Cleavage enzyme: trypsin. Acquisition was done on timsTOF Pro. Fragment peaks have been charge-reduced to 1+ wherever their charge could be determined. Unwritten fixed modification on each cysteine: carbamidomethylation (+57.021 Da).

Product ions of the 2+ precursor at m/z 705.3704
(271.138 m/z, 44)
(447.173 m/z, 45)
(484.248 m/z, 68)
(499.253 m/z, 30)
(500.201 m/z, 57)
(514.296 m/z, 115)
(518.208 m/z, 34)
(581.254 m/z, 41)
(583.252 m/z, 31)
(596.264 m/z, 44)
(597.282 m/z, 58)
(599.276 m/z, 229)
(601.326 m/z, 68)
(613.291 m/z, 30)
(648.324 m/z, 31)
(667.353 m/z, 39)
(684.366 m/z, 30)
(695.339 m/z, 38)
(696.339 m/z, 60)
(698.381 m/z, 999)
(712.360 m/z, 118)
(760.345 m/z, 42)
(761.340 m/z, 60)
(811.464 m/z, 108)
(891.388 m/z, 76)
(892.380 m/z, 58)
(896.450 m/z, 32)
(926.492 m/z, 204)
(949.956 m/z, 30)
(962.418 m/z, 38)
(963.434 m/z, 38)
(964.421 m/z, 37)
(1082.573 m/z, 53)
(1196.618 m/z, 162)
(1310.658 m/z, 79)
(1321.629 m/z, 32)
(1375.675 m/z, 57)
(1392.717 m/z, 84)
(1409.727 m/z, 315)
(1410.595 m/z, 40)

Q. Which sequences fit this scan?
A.
  VNNK(+27.99)DLPSPIER (confidence 0.90)

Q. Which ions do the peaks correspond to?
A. y(4) (514.296), y(5) +S (601.326), y(6) +P (698.381), y(7) +L (811.464), y(8) +D (926.492), y(9) +K(+27.99) (1082.573), y(10) +N (1196.618), y(11) +N (1310.658), b(4) (484.248), b(5) +D (599.276), b(6) +L (712.360), b(8) +PS (896.450), b(6)-NH3 (695.339), a(6) (684.366), parent (1409.727), internal NK(+27.99) (271.138), internal NK(+27.99)DL (499.253)

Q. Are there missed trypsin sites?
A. No missed sites.

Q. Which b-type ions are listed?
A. b4, b5, b6 and b8.